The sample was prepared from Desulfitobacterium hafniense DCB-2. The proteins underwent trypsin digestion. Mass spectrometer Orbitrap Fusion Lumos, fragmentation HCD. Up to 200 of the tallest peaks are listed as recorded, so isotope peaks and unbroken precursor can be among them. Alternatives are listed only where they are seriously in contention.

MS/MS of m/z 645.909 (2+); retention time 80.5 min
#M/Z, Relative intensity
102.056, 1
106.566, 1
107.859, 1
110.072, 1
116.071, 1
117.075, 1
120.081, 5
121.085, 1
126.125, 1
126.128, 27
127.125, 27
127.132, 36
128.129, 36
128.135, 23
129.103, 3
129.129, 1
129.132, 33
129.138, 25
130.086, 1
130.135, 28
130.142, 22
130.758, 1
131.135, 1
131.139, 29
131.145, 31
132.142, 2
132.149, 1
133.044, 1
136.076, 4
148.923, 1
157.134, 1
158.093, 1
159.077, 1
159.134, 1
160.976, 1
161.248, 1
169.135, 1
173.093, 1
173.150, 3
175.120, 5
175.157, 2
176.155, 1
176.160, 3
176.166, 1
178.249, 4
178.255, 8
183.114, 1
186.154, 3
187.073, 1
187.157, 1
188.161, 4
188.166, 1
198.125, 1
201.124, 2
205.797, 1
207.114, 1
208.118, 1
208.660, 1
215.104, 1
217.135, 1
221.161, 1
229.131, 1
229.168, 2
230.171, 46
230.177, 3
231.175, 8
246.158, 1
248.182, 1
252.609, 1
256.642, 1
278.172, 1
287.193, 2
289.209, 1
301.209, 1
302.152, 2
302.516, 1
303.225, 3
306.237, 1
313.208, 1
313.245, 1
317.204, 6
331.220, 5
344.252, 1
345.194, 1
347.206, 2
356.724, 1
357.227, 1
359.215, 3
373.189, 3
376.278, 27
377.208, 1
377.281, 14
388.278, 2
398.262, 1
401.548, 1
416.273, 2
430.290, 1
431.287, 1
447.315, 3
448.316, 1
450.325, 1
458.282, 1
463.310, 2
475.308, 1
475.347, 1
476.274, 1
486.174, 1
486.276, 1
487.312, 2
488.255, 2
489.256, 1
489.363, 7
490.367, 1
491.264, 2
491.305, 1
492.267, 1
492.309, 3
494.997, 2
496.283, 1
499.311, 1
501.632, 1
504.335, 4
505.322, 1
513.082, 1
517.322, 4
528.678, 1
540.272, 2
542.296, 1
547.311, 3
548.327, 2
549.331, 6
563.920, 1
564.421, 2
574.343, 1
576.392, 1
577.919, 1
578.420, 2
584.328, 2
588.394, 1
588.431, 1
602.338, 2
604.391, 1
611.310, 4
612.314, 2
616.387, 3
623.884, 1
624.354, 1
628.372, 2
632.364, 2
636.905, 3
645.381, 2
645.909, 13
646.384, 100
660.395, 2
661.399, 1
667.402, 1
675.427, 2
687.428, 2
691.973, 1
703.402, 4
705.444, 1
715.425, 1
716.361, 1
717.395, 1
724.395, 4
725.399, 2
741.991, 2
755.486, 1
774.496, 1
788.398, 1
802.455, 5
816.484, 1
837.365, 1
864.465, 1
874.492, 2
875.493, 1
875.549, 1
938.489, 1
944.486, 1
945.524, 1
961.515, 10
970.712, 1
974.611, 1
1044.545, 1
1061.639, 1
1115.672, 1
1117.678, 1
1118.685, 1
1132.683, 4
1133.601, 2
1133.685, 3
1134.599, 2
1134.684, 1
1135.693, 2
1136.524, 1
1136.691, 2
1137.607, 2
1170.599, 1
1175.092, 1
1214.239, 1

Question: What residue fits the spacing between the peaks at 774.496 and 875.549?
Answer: Delta = 101.053; match: threonine (T) (residue mass 101.048).

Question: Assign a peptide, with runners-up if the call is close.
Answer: [TMT6plex]-SVTVADLK[TMT6plex]
Estimated probability: 0.99

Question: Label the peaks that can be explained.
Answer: intact tag = 230.171 | tag reporter = 128.129 | tag reporter = 127.132 | tag reporter = 129.132 | tag reporter = 131.145 | tag reporter = 131.139 | tag reporter = 130.135 | tag reporter = 127.125 | y1 = 376.278 | tag reporter = 126.128 | tag reporter = 129.138 | tag reporter = 128.135 | tag reporter = 130.142 | y1 13C = 377.281 | precursor^2+ = 645.909 | intact tag 13C = 231.175 | y2 = 489.363 | b1 = 317.204 | b6 = 802.455 | b3 = 517.322 | precursor-H2O^2+ = 636.905 | b4 = 616.387 | b2 = 416.273 | y4 = 675.427 | a2 = 388.278 | b5 = 687.428 | tag reporter 13C = 132.142 | tag reporter 13C = 132.149 | a1 = 289.209 | tag reporter = 129.129 | y6 = 875.549 | tag reporter = 131.135 | y5 = 774.496 | tag reporter = 126.125 | y3 = 604.391 | b2-H2O = 398.262 | y2 13C = 490.367 | b3-H2O = 499.311 | y7 = 974.611 | a4 = 588.394

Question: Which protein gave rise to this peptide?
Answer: Metal dependent phosphohydrolase (Dhaf_3619, B8FQU9), residues 3 to 10.